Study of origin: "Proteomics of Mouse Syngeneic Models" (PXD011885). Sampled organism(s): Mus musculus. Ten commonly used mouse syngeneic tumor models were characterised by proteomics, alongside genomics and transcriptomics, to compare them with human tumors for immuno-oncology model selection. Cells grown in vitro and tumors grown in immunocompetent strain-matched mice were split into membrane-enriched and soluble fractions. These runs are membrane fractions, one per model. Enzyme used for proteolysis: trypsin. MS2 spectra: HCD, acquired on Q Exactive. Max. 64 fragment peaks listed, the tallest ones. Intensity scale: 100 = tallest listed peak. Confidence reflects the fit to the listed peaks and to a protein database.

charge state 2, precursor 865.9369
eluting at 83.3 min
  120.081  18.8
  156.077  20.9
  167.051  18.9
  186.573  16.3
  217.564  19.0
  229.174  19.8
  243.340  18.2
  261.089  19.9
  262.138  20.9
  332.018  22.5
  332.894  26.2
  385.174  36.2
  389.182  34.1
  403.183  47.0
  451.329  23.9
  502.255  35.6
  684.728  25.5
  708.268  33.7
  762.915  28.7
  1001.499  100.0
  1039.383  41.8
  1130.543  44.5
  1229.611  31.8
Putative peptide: VSDTVVEPYNATLSVH (prob. 0.90)
Modified residues: none
Elemental formula: C76H119N19O27
Calculated mass: 1729.8523 Da
Share of listed intensity explained: 45%
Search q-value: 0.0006
Peptide ends: one end was not made by the enzyme
Marked peaks:
  120.081  18.8 <unknown>
  156.077  20.9 <y1>
  167.051  18.9 <unknown>
  186.573  16.3 <unknown>
  217.564  19.0 <unknown>
  229.174  19.8 <unknown>
  243.340  18.2 <unknown>
  261.089  19.9 <unknown>
  262.138  20.9 <unknown>
  332.018  22.5 <unknown>
  332.894  26.2 <unknown>
  385.174  36.2 <b4-H2O>
  389.182  34.1 <unknown>
  403.183  47.0 <b4>
  451.329  23.9 <unknown>
  502.255  35.6 <b5>
  684.728  25.5 <unknown>
  708.268  33.7 <unknown>
  762.915  28.7 <unknown>
  1001.499  100.0 <y9>
  1039.383  41.8 <unknown>
  1130.543  44.5 <y10>
  1229.611  31.8 <y11>